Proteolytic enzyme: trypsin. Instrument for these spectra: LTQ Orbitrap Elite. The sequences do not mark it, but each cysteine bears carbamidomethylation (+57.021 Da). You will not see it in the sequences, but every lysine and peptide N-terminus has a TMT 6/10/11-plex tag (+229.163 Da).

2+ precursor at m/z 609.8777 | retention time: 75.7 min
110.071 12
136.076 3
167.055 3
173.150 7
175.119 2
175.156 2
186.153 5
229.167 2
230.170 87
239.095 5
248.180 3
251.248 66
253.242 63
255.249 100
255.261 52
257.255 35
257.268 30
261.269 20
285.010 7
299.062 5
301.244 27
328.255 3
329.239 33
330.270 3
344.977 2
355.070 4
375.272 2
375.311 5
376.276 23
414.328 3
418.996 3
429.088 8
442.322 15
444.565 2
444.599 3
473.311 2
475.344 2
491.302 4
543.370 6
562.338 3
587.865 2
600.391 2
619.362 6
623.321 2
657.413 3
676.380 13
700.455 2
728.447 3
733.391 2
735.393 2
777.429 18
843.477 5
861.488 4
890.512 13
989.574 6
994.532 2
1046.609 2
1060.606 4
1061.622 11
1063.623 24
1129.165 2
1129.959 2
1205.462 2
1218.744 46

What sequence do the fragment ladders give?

The precursor at m/z 609.8777 with charge 2+ has a neutral mass of 1217.741 Da.

y ladder, read from the C-terminal end, beginning with water plus a proton (19.018):
y1 376.276: +357.258 = K(+229.16)
y2 491.302: +115.026 = D
y3 562.338: +71.036 = A
y4 619.362: +57.024 = G
y5 676.380: +57.018 = G
y6 777.429: +101.049 = T
y7 890.512: +113.083 = L/I
Delta (MH+ - last y): 328.24 = V with the terminal +229.16

From a start of one proton (1.007), the b ions read from the N-terminal end:
b1 329.239: +328.232 = V with the terminal +229.16
b2 442.322: +113.083 = L/I
b3 543.370: +101.048 = T
b4 600.391: +57.021 = G
b5 657.413: +57.022 = G
b6 728.447: +71.034 = A
b7 843.477: +115.030 = D
From the last b ion to the whole peptide (MH+, less water): 357.26 = K(+229.16)

This spectrum was matched to VLTGGADK, which has a computed mass of 1217.739 Da. Caveat: nothing in these steps tells L from I.

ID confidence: 0.99
Peak annotations:
- cleaved tag, 230.170
- precursor, 1218.744
- b1, 329.239
- a1, 301.244
- y1, 376.276
- y6, 777.429
- b2, 442.322
- y5, 676.380
- y7, 890.512
- y4, 619.362
- b3, 543.370
- b7, 843.477
- y2, 491.302
- b6, 728.447
- b5, 657.413
- y3, 562.338
- a2, 414.328
- b4, 600.391
- a6, 700.455